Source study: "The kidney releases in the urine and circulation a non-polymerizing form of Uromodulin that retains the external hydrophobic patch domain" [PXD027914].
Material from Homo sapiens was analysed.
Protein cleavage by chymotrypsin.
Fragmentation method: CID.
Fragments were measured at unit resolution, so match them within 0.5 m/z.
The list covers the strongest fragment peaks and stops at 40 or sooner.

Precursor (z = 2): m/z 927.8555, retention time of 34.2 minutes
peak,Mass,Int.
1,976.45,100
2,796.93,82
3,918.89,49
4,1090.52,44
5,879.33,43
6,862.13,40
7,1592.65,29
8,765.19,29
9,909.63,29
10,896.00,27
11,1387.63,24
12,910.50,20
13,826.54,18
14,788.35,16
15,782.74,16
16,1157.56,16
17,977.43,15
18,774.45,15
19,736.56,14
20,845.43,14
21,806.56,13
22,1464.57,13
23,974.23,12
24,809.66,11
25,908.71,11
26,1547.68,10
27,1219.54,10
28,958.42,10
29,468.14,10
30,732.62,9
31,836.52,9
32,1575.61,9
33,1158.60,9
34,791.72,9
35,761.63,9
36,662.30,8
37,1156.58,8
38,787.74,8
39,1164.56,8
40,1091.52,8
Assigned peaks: y(5) at 662.30, y(8) +PGC(cam) at 976.45, y(9) +N at 1090.52, y(10) +E at 1219.54, y(12) +PA at 1387.63, y(13) +C(cam) at 1547.68, y(13)++ at 774.45, b(3) +C(cam)M(ox)C(cam) at 468.14, b(6) +PAE at 765.19, b(12) at 1464.57, b(13) +Q at 1592.65, b(13)++ at 796.93, b(14)++ +P at 845.43, b(13)-NH3 at 1575.61, b(13)-H2O++ at 787.74, y(7) or b(7) at 879.33, y(8)-H2O or b(8)-H2O at 958.42, precursor-H2O++ at 918.89, y(8) isotope at 977.43, y(9) isotope at 1091.52
Best match: C(cam)M(ox)C(cam)PAENPGC(cam)RDQPF
Chance of being right: 0.99
Competing matches: none found
Elemental formula: C73H111N23O26S4 | Precursor error: +0.6 ppm | Bond coverage: 9 of 14 | Taxon: Homo sapiens | Measured neutral mass: 1853.696 Da